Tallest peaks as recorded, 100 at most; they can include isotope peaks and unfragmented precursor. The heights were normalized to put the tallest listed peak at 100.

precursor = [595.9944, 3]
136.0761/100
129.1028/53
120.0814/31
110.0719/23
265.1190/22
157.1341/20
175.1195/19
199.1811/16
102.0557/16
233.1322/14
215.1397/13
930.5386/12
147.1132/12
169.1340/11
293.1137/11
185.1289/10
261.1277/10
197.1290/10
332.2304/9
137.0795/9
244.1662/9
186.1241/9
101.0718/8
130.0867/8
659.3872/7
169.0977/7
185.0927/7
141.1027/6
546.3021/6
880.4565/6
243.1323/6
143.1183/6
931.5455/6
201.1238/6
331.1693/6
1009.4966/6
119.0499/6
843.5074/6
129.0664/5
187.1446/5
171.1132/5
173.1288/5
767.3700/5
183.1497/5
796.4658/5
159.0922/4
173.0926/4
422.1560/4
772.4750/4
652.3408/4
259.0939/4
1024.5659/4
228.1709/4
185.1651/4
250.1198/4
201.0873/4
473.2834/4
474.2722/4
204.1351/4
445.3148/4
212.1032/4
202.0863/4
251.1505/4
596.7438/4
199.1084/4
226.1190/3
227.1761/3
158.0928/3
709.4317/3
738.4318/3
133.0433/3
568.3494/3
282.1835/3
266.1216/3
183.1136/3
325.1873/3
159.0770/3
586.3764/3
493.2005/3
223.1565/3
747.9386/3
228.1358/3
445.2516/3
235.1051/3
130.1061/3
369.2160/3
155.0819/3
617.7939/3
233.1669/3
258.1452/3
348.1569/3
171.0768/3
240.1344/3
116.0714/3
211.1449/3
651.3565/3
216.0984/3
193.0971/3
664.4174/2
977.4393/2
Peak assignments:
147.1132  y1 +K
332.2304  y2 +K(cam)
445.3148  y3 +I
223.1565  y3(2+)
709.4317  y5 +TY
796.4658  y6 +S
1024.5659  y8 +EV
293.1137  b2 +YE
422.1560  b3 +E
129.1028  y1-18
130.0867  y1-17
738.4318  y12-18(2+)
265.1190  a2
102.0557  imm E
136.0761  imm Y
130.1061  y1-18 iso1
137.0795  imm Y iso1
266.1216  a2 iso1
Candidates:
1. YEEIVKEVSTYIK(cam)K	75%
2. other	25%
Observed mass: 1784.961 Da

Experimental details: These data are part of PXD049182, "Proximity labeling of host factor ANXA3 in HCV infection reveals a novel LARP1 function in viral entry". Sample details: organism: Homo sapiens; hepatitis C virus; strain: Huh7.5; material: cell lysate streptavidin pull-down; extract: biotinylated proteins, streptavidin enrichment, in-gel trypsin digest. For digestion, trypsin was used. Data were collected with HCD fragmentation on Q Exactive.